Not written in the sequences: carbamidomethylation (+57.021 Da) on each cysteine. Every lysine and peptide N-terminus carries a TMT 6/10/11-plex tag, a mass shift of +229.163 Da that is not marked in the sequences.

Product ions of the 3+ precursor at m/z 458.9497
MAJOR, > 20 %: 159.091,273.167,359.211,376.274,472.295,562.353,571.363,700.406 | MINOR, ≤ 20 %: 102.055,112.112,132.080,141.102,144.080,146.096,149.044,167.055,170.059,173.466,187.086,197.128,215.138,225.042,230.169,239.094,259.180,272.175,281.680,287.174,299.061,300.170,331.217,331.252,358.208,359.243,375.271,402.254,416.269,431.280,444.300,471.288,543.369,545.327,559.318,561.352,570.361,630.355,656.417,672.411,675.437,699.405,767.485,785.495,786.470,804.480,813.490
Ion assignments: 376.274 y1; 562.353 y2; 281.680 y2(2+); 675.437 y3; 804.480 y4; 359.211 b1; 472.295 b2; 571.363 b3; 700.406 b4; 813.490 b5; 545.327 y2-NH3; 273.167 y2-NH3(2+); 786.470 y4-H2O; 331.217 a1; 444.300 a2; 543.369 a3; 672.411 a4; 785.495 a5; 272.175 int. LW-CO; 300.170 int. LW; 102.055 immonium E; 159.091 immonium W; 230.169 cleaved tag
Top hit: ELVELWK
Confidence: 0.99
Modified residues: only the fixed ones
Formula: C60[13C]8H109N11[15N]2O16
Precursor error: -3.7 ppm
Bond coverage: 6 of 6
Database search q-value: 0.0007
Protein's organism: Chaetomium thermophilum
Measured neutral mass: 1373.827 Da
Stretches of unproven order: none

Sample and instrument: The sample under study is from Thermochaetoides thermophila. Sample details: strain: CGMCC 3.17990; material: mycelium; medium: CCM medium; time: 3 days growth; temperature: 30, 50 and 55 °C mixed in one TMT set; fraction: 5. Digest: trypsin. Fragmentation: HCD; instrument: Q Exactive Plus.